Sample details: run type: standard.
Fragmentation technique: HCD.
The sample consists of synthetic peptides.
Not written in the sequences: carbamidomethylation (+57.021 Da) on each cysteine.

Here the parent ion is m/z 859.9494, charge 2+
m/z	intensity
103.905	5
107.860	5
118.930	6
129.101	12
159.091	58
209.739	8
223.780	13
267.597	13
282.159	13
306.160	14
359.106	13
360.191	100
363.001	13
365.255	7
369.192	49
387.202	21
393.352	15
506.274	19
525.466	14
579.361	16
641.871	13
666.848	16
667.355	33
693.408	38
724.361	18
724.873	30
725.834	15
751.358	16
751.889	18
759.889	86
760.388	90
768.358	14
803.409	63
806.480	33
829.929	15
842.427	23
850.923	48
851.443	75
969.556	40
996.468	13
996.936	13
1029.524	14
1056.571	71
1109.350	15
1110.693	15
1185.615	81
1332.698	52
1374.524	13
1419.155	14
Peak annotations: 579.361 = y4, 693.408 = y5 +N, 806.480 = y6 +L, 969.556 = y7 +Y, 1056.571 = y8 +S, 1185.615 = y9 +E, 1332.698 = y10 +F, 666.848 = y10++, 759.889 = y11++ +W, 803.409 = y12++ +S, 387.202 = b3 +ISW, 129.101 = y1-H2O, 369.192 = b3-H2O, 851.443 = precursor-NH3++, 159.091 = imm. W, 760.388 = y11++ isotope
Leading candidate: ISWFESYLNYLRK (firm, 99%)
Chemical formula: C83H119N19O21
Intensity explained: 57%
Cleavages seen: 9 of 12
Precursor neutral mass: 1717.884 Da
Order not fixed by the main ion series: Y10-K13